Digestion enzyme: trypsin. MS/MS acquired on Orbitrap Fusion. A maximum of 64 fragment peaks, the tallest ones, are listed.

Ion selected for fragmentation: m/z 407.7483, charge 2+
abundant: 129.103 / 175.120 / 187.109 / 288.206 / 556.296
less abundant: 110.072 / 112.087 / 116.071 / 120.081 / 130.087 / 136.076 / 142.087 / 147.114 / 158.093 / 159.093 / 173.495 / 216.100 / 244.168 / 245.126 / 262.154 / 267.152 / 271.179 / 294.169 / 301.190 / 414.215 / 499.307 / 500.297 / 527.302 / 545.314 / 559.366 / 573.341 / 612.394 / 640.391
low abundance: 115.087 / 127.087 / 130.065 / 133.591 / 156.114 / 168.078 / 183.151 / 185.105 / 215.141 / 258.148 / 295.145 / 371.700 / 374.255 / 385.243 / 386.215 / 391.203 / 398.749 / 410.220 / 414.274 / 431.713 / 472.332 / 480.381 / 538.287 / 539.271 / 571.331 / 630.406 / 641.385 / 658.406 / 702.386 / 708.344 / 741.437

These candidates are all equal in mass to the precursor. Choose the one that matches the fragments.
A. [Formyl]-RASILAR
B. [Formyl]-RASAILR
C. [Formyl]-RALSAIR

Choice B, [Formyl]-RASAILR. Matching the b and y ions to the spectrum gives 5 for A, 8 for B and 6 for C.

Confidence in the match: 85%
Annotated peaks: 112.087 [R-NH3 immonium], 158.093 [y1-NH3], 175.120 [y1], 185.105 [b1], 271.179 [y2-NH3], 288.206 [y2], 398.749 [precursor-H2O++], 414.215 [b4], 472.332 [y4], 499.307 [a5], 527.302 [b5], 559.366 [y5], 612.394 [y6-H2O], 630.406 [y6], 640.391 [b6]